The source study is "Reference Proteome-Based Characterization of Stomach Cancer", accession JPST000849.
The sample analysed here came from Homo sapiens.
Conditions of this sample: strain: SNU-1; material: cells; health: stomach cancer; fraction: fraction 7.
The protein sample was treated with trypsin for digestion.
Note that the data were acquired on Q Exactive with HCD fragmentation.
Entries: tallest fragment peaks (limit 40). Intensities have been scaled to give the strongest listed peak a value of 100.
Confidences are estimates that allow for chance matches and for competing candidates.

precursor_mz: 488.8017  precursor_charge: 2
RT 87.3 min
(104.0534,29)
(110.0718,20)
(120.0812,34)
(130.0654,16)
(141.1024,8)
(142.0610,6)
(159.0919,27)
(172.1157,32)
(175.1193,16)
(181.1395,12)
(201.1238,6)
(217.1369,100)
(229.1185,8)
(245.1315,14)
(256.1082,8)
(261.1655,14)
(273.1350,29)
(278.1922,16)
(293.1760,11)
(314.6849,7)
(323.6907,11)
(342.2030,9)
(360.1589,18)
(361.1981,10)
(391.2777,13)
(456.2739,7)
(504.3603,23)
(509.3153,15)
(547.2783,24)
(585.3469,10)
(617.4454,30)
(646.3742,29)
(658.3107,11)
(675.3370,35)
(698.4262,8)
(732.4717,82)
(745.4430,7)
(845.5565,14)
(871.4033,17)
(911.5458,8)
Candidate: MIDLIIPR[Label:13C(6)] [99%]
PTMs: a heavy SILAC label on R8; Molecular formula: C38[13C]6H79N11O11S; Calculated monoisotopic mass: 975.5883 Da; Backbone bonds with an ion: 7 of 7; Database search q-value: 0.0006; Species: Homo sapiens
Fragment ions: immonium M (104.0534), y1 (181.1395), internal-ID-CO (201.1238), a2 (217.1369), internal-ID (229.1185), b2 (245.1315), y2-NH3 (261.1655), y2 (278.1922), internal-IDL (342.2030), b3 (360.1589), y3 (391.2777), y4 (504.3603), y5 (617.4454), y6 (732.4717), y7 (845.5565)